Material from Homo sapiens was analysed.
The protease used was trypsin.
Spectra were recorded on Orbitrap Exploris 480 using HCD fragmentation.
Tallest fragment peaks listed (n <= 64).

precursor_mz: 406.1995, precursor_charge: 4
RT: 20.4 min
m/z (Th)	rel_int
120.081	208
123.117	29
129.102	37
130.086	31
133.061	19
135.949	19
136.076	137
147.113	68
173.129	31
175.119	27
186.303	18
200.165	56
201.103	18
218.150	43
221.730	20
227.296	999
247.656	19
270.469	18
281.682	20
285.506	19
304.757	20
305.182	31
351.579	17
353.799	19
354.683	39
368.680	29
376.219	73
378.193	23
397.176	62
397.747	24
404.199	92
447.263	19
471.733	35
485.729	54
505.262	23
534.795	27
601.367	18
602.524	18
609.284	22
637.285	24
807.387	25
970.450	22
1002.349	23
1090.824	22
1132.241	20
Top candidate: FGASHHVAYFEASAK [0.99]
Monoisotopic mass: 1620.7685 Da
Precursor error: +0.2 ppm
Backbone bonds with an ion: 9 of 14
Protein match: Ras-related protein R-Ras (RRAS, P10301)
Location: 160-174
Protein's organism: Homo sapiens
Observed mass: 1620.769 Da
Stretches of unproven order: F1-H6
Fragment annotation: 147.113 y1, 218.150 y2, 305.182 y3, 376.219 y4, 505.262 y5, 637.285 b6, 368.680 b7++, 807.387 b8, 404.199 b8++, 970.450 b9, 485.729 b9++, 129.102 y1-H2O, 130.086 y1-NH3, 120.081 imm. F, 136.076 imm. Y